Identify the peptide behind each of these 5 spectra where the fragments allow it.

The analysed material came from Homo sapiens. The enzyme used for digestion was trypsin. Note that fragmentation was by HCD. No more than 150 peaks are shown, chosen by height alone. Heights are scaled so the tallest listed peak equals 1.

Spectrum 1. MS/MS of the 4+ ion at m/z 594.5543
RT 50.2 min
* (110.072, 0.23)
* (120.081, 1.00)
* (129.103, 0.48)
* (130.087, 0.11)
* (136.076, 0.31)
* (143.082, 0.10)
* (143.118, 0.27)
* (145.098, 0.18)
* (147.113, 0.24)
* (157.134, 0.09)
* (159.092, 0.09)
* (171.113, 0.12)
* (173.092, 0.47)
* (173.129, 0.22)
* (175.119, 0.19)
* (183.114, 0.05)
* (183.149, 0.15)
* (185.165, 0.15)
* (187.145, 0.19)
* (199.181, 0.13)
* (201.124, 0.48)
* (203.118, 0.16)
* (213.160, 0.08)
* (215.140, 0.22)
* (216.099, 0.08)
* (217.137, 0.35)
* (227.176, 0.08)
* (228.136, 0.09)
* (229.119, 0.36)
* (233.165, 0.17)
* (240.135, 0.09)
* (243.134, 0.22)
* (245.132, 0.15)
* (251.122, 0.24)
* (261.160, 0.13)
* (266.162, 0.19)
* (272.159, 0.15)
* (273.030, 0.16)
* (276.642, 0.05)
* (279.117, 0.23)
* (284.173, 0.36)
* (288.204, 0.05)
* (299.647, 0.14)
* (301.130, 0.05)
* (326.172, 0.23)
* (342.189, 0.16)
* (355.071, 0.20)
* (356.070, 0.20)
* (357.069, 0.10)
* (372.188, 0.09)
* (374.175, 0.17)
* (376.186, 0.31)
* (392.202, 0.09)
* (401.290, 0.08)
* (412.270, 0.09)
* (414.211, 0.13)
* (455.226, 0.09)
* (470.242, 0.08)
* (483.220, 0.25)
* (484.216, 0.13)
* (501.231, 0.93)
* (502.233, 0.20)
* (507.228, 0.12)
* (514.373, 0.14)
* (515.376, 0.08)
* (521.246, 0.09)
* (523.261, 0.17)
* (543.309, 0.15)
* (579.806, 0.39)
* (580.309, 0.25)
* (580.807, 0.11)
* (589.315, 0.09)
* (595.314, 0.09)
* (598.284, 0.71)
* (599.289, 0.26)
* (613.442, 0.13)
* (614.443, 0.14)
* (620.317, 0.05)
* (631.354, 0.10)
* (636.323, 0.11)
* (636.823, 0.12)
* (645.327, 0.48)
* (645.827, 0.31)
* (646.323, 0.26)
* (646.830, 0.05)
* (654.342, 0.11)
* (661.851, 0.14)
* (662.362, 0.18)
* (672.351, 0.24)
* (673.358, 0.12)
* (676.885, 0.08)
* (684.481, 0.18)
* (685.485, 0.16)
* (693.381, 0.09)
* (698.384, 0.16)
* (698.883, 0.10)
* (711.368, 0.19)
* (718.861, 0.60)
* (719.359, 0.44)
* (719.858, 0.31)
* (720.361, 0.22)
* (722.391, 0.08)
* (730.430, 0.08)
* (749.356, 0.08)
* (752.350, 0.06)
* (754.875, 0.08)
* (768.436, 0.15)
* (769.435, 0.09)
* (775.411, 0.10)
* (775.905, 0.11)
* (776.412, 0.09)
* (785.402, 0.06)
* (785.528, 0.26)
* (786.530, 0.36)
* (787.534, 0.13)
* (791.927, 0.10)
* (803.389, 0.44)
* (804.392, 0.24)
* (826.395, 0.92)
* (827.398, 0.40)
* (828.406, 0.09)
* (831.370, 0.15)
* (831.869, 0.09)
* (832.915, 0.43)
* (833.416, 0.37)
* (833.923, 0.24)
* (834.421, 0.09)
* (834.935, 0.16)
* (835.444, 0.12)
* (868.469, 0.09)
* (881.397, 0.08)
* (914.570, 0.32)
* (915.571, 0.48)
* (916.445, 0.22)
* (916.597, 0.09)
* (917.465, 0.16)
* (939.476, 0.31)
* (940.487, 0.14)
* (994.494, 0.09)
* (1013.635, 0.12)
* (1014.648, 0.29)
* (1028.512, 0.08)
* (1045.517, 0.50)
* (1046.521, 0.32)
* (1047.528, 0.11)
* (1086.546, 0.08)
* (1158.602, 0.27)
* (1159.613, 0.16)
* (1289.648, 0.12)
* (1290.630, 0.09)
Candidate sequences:
- KQDEPIDLFMIEIMEMKHK | 0.99
Explained intensity: 64%
Cleavages seen: 15 of 18
Order taken from the database: K1-D3, E12-I13
Explained peaks: 147.113 y1+; 284.173 y2+; 412.270 y3+; 543.309 y4+; 272.159 y4++; 672.351 y5+; 803.389 y6+; 1045.517 y8+; 523.261 y8++; 1158.602 y9+; 579.806 y9++; 1289.648 y10+; 645.327 y10++; 718.861 y11++; 775.411 y12++; 832.915 y13++; 372.188 b3+; 501.231 b4+; 251.122 b4++; 598.284 b5+; 299.647 b5++; 711.368 b6+; 826.395 b7+; 939.476 b8+; 470.242 b8++; 1086.546 b9+; 129.103 y1-H2O+; 130.087 y1-NH3+; 266.162 y2-H2O+; 654.342 y5-H2O+; 636.323 y10-H2O++; 240.135 b2-NH3+; 483.220 b4-H2O+; 201.124 internal-ID-CO; 215.140 internal-IE-CO; 217.137 internal-MI-CO; 229.119 internal-ID; 233.165 internal-LF-CO; 243.134 internal-IE; 245.132 internal-MI; 261.160 internal-LF; 279.117 internal-FM; 326.172 internal-PID; 374.175 internal-MIE; 376.186 internal-DLF; 392.202 internal-LFM; 507.228 internal-DLFM; 521.246 internal-FMIE; 110.072 immonium H; 120.081 immonium F; 502.233 b4+ 13C; 580.309 y9++ 13C; 580.807 y9++ 13C2; 599.289 b5+ 13C; 636.823 y10-H2O++ 13C; 645.827 y10++ 13C; 646.323 y10++ 13C2; 646.830 y10++ 13C3; 673.358 y5+ 13C; 719.359 y11++ 13C; 719.858 y11++ 13C2; 720.361 y11++ 13C3; 804.392 y6+ 13C; 827.398 b7+ 13C; 828.406 b7+ 13C2; 833.416 y13++ 13C; 833.923 y13++ 13C2; 834.421 y13++ 13C3; 940.487 b8+ 13C; 1046.521 y8+ 13C; 1047.528 y8+ 13C2; 1159.613 y9+ 13C

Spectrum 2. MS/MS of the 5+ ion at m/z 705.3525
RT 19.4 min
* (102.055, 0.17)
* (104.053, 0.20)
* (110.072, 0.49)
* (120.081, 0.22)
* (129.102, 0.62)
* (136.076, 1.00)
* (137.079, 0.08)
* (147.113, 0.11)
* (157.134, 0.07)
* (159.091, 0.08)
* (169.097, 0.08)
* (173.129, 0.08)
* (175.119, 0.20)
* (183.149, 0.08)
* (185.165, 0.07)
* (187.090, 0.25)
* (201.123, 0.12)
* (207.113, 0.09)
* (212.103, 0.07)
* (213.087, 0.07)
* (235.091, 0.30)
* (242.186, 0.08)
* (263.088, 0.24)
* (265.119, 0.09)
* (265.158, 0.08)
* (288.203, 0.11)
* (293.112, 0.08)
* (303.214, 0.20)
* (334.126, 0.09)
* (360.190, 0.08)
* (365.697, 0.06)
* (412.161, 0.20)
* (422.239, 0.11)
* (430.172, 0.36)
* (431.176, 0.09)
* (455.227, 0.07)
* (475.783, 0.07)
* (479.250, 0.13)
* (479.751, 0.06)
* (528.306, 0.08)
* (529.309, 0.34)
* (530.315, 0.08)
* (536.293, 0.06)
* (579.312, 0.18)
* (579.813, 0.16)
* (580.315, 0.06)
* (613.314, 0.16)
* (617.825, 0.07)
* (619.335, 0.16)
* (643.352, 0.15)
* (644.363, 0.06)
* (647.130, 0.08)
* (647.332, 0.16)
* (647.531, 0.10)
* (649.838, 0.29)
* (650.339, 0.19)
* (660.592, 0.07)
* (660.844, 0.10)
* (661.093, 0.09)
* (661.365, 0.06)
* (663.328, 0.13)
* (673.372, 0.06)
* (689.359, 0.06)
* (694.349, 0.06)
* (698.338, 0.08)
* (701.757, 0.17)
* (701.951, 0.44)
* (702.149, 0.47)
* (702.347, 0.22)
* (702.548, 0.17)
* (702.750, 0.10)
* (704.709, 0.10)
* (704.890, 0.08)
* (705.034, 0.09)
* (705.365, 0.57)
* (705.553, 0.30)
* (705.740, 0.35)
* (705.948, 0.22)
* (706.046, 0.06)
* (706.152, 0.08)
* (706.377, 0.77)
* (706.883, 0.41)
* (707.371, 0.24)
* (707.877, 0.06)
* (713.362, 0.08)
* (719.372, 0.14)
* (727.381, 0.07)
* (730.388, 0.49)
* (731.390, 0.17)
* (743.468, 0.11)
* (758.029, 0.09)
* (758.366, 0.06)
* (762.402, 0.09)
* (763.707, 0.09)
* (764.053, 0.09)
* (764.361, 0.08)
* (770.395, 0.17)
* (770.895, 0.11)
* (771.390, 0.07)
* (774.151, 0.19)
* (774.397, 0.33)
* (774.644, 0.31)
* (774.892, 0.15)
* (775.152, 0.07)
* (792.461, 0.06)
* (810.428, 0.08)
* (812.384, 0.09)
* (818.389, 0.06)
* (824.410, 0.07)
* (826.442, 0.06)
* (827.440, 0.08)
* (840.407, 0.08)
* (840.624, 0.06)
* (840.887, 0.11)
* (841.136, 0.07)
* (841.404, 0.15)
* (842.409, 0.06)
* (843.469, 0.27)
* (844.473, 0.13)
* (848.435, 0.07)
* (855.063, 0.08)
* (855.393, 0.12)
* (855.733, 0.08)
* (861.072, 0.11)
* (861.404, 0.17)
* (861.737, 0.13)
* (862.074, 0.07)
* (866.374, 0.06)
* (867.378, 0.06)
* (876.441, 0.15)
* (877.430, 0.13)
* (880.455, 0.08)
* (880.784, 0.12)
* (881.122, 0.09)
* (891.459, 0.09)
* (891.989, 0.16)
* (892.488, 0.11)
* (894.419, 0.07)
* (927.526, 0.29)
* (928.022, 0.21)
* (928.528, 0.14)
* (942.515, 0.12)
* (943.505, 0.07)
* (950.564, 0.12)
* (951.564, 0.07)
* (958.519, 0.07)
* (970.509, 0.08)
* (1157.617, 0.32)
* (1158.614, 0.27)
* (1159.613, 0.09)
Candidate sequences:
- EYHPDKNPNAGDKFKEISFAYEVLSNPEKR | 0.90
Explained intensity: 36%
Cleavages seen: 14 of 29
Order taken from the database: E1-Y2, P4-N7, P8-K15, E16-I17, S18-A20, P27-E28
Explained peaks: 175.119 y1+; 303.214 y2+; 529.309 y4+; 265.158 y4++; 643.352 y5+; 730.388 y6+; 365.697 y6++; 843.469 y7+; 422.239 y7++; 536.293 y9++; 617.825 y10++; 770.395 y13++; 891.459 y15++; 880.455 y23+++; 293.112 b2+; 430.172 b3+; 763.707 b20+++; 861.072 b22+++; 713.362 y6-NH3+; 826.442 y7-NH3+; 412.161 b3-H2O+; 866.374 b7-H2O+; 102.055 a1+; 265.119 a2+; 701.951 parent-NH3^5; 455.227 internal-PDKN; 110.072 immonium H; 120.081 immonium F; 136.076 immonium Y; 137.079 immonium Y 13C; 431.176 b3+ 13C; 530.315 y4+ 13C; 702.149 parent-NH3^5 13C; 702.347 parent-NH3^5 13C2; 702.548 parent-NH3^5 13C3; 731.390 y6+ 13C; 770.895 y13++ 13C; 771.390 y13++ 13C2; 844.473 y7+ 13C; 861.404 b22+++ 13C; 861.737 b22+++ 13C2; 862.074 b22+++ 13C3; 867.378 b7-H2O+ 13C; 880.784 y23+++ 13C; 881.122 y23+++ 13C2
Likely interfering peptide: MMANGILKVPAINVNDSVTK/3 at m/z 705.72, with 147.113 y1+; 263.088 b2+; 334.126 b3+; 663.328 y6+; 762.402 y7+; 876.441 y8+; 958.519 b9+; 1157.617 y11+

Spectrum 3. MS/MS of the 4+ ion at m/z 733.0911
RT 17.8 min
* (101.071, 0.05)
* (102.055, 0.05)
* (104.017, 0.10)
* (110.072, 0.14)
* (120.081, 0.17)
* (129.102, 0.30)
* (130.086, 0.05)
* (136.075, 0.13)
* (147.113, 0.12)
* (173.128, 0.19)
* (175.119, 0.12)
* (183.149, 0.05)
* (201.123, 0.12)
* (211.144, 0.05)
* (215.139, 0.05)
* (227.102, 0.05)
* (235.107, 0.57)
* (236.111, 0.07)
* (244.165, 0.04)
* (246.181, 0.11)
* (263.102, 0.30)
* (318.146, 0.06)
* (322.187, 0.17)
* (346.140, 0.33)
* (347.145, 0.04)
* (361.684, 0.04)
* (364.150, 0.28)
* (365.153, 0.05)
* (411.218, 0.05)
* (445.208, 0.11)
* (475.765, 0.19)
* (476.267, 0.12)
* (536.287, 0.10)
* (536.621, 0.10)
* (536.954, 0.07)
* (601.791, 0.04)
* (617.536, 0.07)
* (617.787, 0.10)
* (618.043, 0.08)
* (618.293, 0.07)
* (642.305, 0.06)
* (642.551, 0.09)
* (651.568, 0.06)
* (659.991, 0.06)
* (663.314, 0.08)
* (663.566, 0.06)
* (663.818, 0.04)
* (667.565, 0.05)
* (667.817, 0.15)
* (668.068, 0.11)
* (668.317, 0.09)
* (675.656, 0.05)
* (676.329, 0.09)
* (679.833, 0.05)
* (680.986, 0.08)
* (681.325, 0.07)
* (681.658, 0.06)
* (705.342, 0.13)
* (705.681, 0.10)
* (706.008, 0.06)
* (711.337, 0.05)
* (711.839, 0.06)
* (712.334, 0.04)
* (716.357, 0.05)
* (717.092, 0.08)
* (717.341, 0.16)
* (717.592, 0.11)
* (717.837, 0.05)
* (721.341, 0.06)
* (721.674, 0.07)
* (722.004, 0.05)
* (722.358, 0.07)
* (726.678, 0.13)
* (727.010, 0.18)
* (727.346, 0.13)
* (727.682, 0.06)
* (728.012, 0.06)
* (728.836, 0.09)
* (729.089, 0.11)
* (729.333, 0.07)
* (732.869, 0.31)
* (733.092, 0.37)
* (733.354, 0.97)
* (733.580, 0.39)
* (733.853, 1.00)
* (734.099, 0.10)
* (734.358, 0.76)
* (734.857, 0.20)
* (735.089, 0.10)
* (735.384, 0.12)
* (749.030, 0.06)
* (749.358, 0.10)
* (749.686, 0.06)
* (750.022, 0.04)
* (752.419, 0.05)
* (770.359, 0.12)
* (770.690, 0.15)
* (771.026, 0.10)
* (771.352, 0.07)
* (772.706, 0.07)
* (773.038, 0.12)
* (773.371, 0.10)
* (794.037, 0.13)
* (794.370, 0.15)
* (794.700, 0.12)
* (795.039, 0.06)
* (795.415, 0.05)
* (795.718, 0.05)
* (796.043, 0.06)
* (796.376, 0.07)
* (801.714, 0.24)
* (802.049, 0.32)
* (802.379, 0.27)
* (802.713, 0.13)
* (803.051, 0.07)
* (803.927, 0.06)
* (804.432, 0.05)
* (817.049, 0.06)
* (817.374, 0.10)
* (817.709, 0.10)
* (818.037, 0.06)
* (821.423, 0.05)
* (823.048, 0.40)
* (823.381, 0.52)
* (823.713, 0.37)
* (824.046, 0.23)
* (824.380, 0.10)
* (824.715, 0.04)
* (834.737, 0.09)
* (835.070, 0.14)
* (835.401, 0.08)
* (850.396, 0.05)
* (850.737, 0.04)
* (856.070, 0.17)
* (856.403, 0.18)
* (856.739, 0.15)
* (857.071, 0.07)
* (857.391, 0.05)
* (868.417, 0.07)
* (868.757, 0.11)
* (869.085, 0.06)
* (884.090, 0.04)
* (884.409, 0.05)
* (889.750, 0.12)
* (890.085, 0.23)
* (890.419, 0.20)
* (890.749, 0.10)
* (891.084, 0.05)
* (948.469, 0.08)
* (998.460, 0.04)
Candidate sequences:
- DFTVSAMHGDM(ox)DQKERDVIMREFR | 0.60
- DFTVSAM(ox)HGDMDQKERDVIMREFR | 0.35
The doubt is over which residue is modified.
Explained peaks (top candidate): 175.119 y1+; 322.187 y2+; 475.765 y7++; 803.927 y12++; 536.287 y12+++; 680.986 y16+++; 726.678 y17+++; 770.359 y18+++; 794.037 y19+++; 823.048 y20+++; 856.070 y21+++; 642.305 y21++++; 889.750 y22+++; 667.565 y22++++; 263.102 b2+; 364.150 b3+; 721.341 y5-NH3+; 795.415 y12-NH3++; 346.140 b3-H2O+; 445.208 b4-H2O+; 235.107 a2+; 717.092 parent-CH4SO++++; 728.836 parent-NH3++++; 733.092 parent++++; 173.128 internal-TV-CO; 201.123 internal-TV; 101.071 immonium Q; 102.055 immonium E; 110.072 immonium H; 120.081 immonium F; 236.111 a2+ 13C; 347.145 b3-H2O+ 13C; 365.153 b3+ 13C; 476.267 y7++ 13C; 536.621 y12+++ 13C; 536.954 y12+++ 13C2; 642.551 y21++++ 13C; 667.817 y22++++ 13C; 668.068 y22++++ 13C2; 668.317 y22++++ 13C3; 681.325 y16+++ 13C; 681.658 y16+++ 13C2; 717.341 parent-CH4SO++++ 13C; 717.592 parent-CH4SO++++ 13C2; 717.837 parent-CH4SO++++ 13C3; 727.010 y17+++ 13C; 727.346 y17+++ 13C2; 727.682 y17+++ 13C3; 729.089 parent-NH3++++ 13C; 770.690 y18+++ 13C; 771.026 y18+++ 13C2; 794.370 y19+++ 13C; 794.700 y19+++ 13C2; 795.039 y19+++ 13C3; 804.432 y12++ 13C; 823.381 y20+++ 13C; 823.713 y20+++ 13C2; 824.046 y20+++ 13C3; 856.403 y21+++ 13C; 856.739 y21+++ 13C2; 857.071 y21+++ 13C3; 890.085 y22+++ 13C; 890.419 y22+++ 13C2; 890.749 y22+++ 13C3

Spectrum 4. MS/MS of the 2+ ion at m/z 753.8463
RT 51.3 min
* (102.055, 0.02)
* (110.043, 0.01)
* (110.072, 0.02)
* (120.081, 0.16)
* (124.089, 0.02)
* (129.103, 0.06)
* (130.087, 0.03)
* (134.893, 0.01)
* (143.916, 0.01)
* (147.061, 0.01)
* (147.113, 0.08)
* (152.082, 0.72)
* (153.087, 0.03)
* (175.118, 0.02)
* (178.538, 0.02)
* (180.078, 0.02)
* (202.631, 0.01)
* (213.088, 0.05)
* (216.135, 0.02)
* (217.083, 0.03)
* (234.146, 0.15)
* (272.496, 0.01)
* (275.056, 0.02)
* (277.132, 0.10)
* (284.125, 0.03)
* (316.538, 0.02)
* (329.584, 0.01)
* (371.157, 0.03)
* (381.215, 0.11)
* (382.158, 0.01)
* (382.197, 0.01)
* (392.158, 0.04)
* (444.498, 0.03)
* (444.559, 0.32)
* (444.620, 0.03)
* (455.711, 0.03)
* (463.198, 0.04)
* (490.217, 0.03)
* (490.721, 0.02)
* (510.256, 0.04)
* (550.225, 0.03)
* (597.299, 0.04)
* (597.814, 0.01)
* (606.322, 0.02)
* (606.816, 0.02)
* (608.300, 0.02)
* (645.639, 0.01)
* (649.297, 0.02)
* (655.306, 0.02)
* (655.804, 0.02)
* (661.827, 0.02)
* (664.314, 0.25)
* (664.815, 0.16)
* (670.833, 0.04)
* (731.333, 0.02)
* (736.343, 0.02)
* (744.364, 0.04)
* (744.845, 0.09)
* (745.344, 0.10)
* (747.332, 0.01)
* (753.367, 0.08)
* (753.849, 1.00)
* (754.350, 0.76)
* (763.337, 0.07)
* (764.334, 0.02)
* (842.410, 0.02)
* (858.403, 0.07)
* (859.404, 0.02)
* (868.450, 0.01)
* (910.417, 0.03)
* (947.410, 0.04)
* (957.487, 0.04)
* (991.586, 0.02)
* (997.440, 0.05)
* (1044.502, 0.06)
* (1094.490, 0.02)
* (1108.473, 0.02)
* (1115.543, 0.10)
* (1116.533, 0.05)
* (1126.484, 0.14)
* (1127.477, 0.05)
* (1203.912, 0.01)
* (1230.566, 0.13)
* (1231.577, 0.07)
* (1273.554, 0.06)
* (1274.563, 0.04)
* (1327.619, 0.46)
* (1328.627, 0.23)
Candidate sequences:
- (ac)-HPDASVNFSEFSK | 0.99
Explained intensity: 84%
Cleavages seen: 12 of 12
Order taken from the database: none
Explained peaks: 147.113 y1+; 234.146 y2+; 381.215 y3+; 510.256 y4+; 744.364 y6+; 858.403 y7+; 1044.502 y9+; 1115.543 y10+; 1230.566 y11+; 1327.619 y12+; 664.314 y12++; 180.078 b1+; 277.132 b2+; 392.158 b3+; 463.198 b4+; 550.225 b5+; 649.297 b6+; 763.337 b7+; 910.417 b8+; 455.711 b8++; 997.440 b9+; 1126.484 b10+; 1273.554 b11+; 129.103 y1-H2O+; 130.087 y1-NH3+; 216.135 y2-H2O+; 655.306 y12-H2O++; 490.217 b9-H2O++; 1108.473 b10-H2O+; 152.082 a1+; 744.845 parent-H2O++; 745.344 parent-NH3++; 753.849 parent++; 213.088 internal-PD; 217.083 internal-SE; 284.125 internal-PDA; 371.157 internal-PDAS; 102.055 immonium E; 110.072 immonium H; 120.081 immonium F; 153.087 a1+ 13C; 490.721 b9-H2O++ 13C; 655.804 y12-H2O++ 13C; 664.815 y12++ 13C; 754.350 parent++ 13C; 764.334 b7+ 13C; 859.404 y7+ 13C; 1231.577 y11+ 13C; 1274.563 b11+ 13C; 1328.627 y12+ 13C

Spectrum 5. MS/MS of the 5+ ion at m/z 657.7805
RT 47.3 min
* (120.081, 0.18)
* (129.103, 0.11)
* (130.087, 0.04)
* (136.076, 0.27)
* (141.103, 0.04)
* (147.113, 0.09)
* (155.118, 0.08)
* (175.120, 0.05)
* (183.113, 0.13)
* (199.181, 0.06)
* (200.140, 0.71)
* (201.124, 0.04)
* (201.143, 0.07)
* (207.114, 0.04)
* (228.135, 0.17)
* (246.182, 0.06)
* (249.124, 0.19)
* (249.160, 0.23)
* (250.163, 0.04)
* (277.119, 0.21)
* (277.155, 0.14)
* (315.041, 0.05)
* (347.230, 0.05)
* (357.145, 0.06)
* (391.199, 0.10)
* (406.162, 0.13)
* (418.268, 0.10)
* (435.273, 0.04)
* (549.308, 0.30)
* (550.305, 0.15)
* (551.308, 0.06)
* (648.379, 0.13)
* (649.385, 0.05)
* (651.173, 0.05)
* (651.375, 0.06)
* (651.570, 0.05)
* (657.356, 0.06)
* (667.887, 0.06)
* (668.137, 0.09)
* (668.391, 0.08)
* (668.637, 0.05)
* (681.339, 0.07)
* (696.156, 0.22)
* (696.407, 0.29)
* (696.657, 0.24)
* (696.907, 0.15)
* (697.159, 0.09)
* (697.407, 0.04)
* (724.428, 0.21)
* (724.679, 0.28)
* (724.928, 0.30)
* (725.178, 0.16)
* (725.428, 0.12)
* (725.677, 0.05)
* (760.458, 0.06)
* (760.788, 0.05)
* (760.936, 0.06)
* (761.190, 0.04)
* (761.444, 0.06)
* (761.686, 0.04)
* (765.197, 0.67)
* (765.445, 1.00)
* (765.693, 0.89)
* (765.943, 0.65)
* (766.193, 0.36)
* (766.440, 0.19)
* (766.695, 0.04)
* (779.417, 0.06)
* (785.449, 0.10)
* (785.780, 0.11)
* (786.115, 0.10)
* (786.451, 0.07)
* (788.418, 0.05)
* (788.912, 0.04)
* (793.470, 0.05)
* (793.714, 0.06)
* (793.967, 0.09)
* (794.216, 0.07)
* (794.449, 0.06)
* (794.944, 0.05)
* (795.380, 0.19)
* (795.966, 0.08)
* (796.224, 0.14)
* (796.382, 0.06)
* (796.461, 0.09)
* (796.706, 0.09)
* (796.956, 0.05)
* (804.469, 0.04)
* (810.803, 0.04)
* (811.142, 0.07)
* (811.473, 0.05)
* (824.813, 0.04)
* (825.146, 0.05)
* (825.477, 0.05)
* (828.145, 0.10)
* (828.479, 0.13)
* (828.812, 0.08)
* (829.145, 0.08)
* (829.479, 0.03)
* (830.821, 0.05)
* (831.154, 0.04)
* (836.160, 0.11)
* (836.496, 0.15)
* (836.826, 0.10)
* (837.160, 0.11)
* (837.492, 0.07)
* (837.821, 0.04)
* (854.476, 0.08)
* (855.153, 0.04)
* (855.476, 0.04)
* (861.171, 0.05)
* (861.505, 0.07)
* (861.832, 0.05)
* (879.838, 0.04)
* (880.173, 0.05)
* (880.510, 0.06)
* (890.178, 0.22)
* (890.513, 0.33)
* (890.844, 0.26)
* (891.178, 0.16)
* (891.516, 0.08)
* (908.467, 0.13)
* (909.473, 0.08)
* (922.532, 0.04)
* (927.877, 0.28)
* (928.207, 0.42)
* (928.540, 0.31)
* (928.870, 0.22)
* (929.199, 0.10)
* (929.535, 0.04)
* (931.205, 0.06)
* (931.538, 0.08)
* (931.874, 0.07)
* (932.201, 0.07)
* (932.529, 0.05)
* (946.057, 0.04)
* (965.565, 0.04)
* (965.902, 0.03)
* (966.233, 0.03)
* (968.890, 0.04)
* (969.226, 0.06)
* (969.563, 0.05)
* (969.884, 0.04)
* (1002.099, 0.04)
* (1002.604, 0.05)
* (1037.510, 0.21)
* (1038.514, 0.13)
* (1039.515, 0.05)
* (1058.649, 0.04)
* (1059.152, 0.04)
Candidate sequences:
- NLYIISVKGIKGRLNRLPAAGVGDMVMATVK | 0.99
Explained intensity: 34%
Cleavages seen: 14 of 30
Order taken from the database: N1-L2, G9-D24
Explained peaks: 147.113 y1+; 246.182 y2+; 347.230 y3+; 418.268 y4+; 549.308 y5+; 648.379 y6+; 779.417 y7+; 785.449 y23+++; 828.145 y24+++; 861.171 y25+++; 890.178 y26+++; 927.877 y27+++; 965.565 y28+++; 228.135 b2+; 391.199 b3+; 836.160 b24+++; 879.838 b25+++; 129.103 y1-H2O+; 130.087 y1-NH3+; 201.124 y4-NH3++; 200.140 a2+; 136.076 immonium Y; 201.143 a2+ 13C; 649.385 y6+ 13C; 785.780 y23+++ 13C; 786.115 y23+++ 13C2; 786.451 y23+++ 13C3; 828.479 y24+++ 13C; 828.812 y24+++ 13C2; 829.145 y24+++ 13C3; 836.496 b24+++ 13C; 836.826 b24+++ 13C2; 837.160 b24+++ 13C3; 861.505 y25+++ 13C; 861.832 y25+++ 13C2; 880.173 b25+++ 13C; 880.510 b25+++ 13C2; 890.513 y26+++ 13C; 890.844 y26+++ 13C2; 891.178 y26+++ 13C3; 928.207 y27+++ 13C; 928.540 y27+++ 13C2; 928.870 y27+++ 13C3; 965.902 y28+++ 13C; 966.233 y28+++ 13C2